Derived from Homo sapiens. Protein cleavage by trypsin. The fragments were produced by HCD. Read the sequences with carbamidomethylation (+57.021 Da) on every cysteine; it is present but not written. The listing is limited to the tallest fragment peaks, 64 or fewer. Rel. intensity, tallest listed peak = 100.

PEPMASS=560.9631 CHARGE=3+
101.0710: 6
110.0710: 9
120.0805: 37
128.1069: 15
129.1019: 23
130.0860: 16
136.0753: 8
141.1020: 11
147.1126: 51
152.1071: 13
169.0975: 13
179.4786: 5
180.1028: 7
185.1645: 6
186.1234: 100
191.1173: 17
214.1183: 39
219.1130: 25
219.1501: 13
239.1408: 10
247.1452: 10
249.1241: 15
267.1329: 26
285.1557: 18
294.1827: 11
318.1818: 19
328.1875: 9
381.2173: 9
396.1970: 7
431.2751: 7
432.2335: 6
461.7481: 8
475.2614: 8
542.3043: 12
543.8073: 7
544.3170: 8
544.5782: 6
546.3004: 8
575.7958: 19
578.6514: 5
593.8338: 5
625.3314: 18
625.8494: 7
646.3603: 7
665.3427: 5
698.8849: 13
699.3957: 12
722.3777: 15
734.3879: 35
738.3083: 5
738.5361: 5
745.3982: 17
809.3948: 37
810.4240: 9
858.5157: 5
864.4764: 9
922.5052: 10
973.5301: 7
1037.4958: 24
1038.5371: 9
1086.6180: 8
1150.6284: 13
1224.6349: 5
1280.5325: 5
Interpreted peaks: 147.1126 y1 | 431.2751 y4 | 665.3427 y6 | 809.3948 y8 | 461.7481 y9^2 | 1037.4958 y10 | 575.7958 y11^2 | 625.3314 y12^2 | 734.3879 y14^2 | 214.1183 b2 | 285.1557 b3 | 129.1019 y1-H2O | 130.0860 y1-NH3 | 745.3982 y8-CH4SO | 396.1970 y8-H2O^2 | 186.1234 a2 | 191.1173 internal AF-CO | 219.1130 internal AF | 219.1501 internal FV-CO | 247.1452 internal FV | 318.1818 internal VAF | 328.1875 internal VID | 120.0805 immonium F
Sequence: NVAFVIDISGSM(ox)AGRK, 99%
Modified residues: oxidation on M12
Elemental formula: C72H121N21O23S
Mass error: +0.6 ppm
Share of listed intensity explained: 60%
Cleavages seen: 10 of 15
Protein match: Inter-alpha-trypsin inhibitor heavy chain H3 (ITIH3, Q06033)
Stretches of unproven order: N1-V2, S9-G10, S11-M12, A13-R15